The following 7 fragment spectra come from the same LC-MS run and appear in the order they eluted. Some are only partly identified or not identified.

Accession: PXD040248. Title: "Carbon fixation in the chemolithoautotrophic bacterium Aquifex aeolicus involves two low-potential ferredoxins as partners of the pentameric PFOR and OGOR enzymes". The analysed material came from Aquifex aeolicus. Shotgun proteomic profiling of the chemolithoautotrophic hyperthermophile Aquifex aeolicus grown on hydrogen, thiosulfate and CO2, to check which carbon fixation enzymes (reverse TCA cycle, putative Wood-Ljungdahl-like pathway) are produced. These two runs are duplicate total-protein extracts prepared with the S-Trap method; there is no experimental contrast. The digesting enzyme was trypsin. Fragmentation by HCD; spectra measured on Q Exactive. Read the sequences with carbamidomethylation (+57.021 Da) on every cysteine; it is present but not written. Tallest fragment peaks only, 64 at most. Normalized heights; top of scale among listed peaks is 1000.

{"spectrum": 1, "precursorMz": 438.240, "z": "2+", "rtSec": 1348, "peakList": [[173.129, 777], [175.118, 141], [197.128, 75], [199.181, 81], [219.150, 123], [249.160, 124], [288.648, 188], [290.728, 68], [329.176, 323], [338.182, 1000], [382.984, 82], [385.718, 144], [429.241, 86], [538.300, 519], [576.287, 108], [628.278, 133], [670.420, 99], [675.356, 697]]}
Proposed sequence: SIHTYRV
How sure: less likely
Alternatives: -
Neutral mass: 874.465 Da
Fragment assignments:
338.18: b3
173.13: a2
675.36: y5
538.30: y4
329.18: y5-18^2+
385.72: y6-18^2+
429.24: precursor-18^2+

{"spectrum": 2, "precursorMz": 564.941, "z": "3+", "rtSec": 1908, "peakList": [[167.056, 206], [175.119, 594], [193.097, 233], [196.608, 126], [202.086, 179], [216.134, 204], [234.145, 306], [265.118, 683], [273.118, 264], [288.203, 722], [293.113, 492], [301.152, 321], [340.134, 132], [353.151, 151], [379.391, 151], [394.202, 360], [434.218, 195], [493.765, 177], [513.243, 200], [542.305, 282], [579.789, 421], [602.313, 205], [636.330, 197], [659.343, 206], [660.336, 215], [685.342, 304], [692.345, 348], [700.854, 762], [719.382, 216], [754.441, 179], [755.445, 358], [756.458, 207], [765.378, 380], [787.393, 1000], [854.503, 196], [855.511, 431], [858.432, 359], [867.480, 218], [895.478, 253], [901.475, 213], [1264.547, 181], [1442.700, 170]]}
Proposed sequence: none found
Neutral mass: 1691.801 Da

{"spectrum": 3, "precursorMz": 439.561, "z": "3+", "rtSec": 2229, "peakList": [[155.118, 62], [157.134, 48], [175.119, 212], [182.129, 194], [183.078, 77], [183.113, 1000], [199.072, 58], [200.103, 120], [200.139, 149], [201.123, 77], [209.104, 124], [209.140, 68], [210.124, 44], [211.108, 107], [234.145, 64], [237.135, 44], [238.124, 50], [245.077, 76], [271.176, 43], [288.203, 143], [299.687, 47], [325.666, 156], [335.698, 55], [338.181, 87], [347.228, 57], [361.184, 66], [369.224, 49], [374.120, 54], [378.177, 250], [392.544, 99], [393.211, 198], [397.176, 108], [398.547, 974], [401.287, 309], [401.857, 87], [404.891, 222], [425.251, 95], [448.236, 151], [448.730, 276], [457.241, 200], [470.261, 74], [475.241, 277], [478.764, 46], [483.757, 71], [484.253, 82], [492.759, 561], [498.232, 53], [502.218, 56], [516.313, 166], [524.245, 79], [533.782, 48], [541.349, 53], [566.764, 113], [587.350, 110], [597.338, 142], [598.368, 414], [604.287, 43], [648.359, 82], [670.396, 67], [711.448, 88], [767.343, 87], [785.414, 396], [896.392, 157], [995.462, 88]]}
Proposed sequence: no confident match
Neutral mass: 1315.661 Da
A peptide near this m/z would explain some peaks: IAHVEYEHYR (3+), giving y1 175.12, y2 338.18, y3 475.24, y4 604.29, y5 767.34, y6 896.39, y7 995.46

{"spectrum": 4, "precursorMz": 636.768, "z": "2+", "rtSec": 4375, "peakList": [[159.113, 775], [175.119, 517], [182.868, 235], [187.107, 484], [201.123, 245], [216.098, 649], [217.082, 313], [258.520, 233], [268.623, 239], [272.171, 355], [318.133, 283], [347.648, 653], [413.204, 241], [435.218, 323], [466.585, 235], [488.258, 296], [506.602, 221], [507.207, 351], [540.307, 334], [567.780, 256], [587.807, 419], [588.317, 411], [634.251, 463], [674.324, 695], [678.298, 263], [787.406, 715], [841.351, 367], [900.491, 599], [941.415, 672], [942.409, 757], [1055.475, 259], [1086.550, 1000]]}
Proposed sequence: no peptide assigned
Neutral mass: 1271.521 Da

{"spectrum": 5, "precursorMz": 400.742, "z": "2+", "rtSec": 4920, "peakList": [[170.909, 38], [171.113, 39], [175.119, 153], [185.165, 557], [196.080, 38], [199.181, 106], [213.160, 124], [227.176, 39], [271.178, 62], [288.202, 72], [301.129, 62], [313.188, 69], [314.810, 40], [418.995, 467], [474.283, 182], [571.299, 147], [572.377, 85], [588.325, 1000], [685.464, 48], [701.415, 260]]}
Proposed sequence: VLKGGGGGR
How sure: less likely
Alternatives: -
Neutral mass: 799.469 Da
Fragment assignments:
588.33: y7
185.17: a2
701.42: y8
175.12: y1
571.30: y7-17
213.16: b2

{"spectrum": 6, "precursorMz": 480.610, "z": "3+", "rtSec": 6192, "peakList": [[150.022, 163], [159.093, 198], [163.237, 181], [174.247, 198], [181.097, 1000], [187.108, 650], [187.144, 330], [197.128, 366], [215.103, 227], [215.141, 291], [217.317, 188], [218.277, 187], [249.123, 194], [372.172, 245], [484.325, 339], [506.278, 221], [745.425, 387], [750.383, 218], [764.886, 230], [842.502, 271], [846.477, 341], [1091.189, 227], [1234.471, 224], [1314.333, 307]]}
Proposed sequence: no confident match
Neutral mass: 1438.808 Da

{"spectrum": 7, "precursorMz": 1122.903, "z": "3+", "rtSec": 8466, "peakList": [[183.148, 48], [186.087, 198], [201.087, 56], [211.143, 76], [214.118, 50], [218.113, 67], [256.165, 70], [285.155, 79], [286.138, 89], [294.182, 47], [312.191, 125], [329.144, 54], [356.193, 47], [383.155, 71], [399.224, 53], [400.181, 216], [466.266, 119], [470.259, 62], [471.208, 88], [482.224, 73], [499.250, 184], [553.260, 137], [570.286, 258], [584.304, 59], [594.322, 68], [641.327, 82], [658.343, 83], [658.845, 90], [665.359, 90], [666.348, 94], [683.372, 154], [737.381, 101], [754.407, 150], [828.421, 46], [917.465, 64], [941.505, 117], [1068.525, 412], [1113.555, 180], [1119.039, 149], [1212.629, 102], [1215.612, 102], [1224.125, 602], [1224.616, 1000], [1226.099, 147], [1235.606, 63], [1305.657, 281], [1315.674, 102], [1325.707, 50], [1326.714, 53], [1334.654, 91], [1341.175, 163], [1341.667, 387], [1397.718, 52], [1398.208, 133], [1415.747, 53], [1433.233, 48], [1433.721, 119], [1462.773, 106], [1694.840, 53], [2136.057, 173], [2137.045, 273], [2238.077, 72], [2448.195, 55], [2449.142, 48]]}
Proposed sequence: unknown
Neutral mass: 3365.687 Da